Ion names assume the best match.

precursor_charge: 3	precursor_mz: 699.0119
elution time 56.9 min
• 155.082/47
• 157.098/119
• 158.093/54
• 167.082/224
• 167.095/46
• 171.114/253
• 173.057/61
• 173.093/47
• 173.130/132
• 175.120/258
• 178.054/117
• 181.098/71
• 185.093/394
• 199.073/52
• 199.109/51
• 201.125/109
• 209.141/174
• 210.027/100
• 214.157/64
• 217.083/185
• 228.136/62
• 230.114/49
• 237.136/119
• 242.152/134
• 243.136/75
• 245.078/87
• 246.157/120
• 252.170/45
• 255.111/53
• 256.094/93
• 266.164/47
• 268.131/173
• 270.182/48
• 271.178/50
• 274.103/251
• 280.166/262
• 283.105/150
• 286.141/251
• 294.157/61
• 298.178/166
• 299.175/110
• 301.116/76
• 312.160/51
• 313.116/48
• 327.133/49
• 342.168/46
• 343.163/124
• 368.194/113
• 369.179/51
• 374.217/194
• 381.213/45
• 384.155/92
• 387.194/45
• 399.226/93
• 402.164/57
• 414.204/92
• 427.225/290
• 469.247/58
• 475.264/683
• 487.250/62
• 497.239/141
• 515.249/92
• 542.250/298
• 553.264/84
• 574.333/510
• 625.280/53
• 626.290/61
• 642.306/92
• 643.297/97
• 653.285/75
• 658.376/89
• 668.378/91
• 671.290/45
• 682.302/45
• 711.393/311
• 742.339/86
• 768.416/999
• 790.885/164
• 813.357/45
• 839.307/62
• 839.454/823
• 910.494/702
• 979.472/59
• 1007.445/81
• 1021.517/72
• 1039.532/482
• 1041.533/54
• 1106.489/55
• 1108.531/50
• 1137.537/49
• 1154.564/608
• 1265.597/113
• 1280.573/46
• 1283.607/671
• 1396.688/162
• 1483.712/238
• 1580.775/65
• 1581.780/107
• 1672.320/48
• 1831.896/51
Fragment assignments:
175.120 y1
246.157 y2
374.217 y3
475.264 y4
574.333 y5
711.393 y6
768.416 y7
839.454 y8
910.494 y9
1039.532 y10
1154.564 y11
1283.607 y12
642.306 y12++
1396.688 y13
1483.712 y14
1580.775 y15
790.885 y15++
242.152 b3
299.175 b4
414.204 b5
515.249 b6
158.093 y1-NH3
1021.517 y10-H2O
1137.537 y11-NH3
1265.597 y12-H2O
497.239 b6-H2O
214.157 a3
271.178 a4
487.250 a6
157.098 internal-PS-CO
167.082 internal-PS-H2O
171.114 internal-GI
173.057 internal-GD
173.130 internal-SL-CO
181.098 internal-TP-H2O
185.093 internal-PS
199.073 internal-DT-H2O
199.109 internal-TP
201.125 internal-SL
209.141 internal-HV-CO
217.083 internal-DT
228.136 internal-GIG
230.114 internal-TQ
237.136 internal-HV
243.136 internal-LE
245.078 internal-ED
256.094 internal-GDT-H2O
274.103 internal-GDT
280.166 internal-PSL-H2O
286.141 internal-IGD
294.157 internal-GHV
298.178 internal-PSL
343.163 internal-GIGD
399.226 internal-TPSL
427.225 internal-PSLE
542.250 internal-PSLED
671.290 internal-PSLEDE
1581.780 y15 isotope
Putative peptide: AGIGDTPSLEDEAAGHVTQAR
Assignment confidence: 0.99
Modified residues: none | Theoretical neutral mass: 2093.9978 Da | Precursor error: +7.7 ppm | Bond coverage: 18 of 20 | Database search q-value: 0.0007 | Cleavage: one end was not made by the enzyme

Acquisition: Taxonomy: Homo sapiens. Sample conditions: material: postmortem brain; clinical group: progressive supranuclear palsy; treatment: pull-down with T18 anti-misfolded tau antibody. Peptides were produced with trypsin as the protease. Instrument = Q Exactive; fragmentation = HCD.